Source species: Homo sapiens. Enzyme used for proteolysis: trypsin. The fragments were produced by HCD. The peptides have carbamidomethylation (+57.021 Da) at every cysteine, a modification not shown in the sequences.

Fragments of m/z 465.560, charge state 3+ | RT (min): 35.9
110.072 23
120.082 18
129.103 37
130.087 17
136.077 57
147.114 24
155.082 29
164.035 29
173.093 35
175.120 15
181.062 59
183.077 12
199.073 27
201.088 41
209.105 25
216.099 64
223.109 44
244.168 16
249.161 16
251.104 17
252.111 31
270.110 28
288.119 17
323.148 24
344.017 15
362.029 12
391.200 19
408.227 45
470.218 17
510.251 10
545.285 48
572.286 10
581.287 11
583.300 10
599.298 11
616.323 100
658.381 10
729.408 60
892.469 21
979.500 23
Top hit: SQAQ(deam)SYIAHNFK (confidence 0.65); or SQAQSYIAHNFK selected as M+1 (confidence 0.15); or SQ(deam)AQSYIAHNFK (confidence 0.05)
Protein: Kelch repeat and BTB domain-containing protein 7 (KBTBD7, Q8WVZ9) | Taxon: Homo sapiens | Measured neutral mass: 1393.658 Da
Peak labels, assuming the first: 110.072 (imm(H)); 120.082 (imm(F)); 129.103 (y1-18); 130.087 (y1-17); 136.077 (imm(Y)); 147.114 (y1); 173.093 (internal-AQ(deam)-28); 199.073 (b2-17); 201.088 (internal-AQ(deam)); 209.105 (internal-AH); 216.099 (b2); 223.109 (internal-SY-28); 251.104 (internal-SY); 252.111 (internal-HN); 270.110 (b3-17); 288.119 (internal-AQ(deam)S); 323.148 (internal-AHN); 391.200 (y3-17); 408.227 (y3); 470.218 (internal-AHNF); 545.285 (y4); 581.287 (y10-18(2+)); 599.298 (y5-17); 616.323 (y5); 729.408 (y6); 892.469 (y7); 979.500 (y8)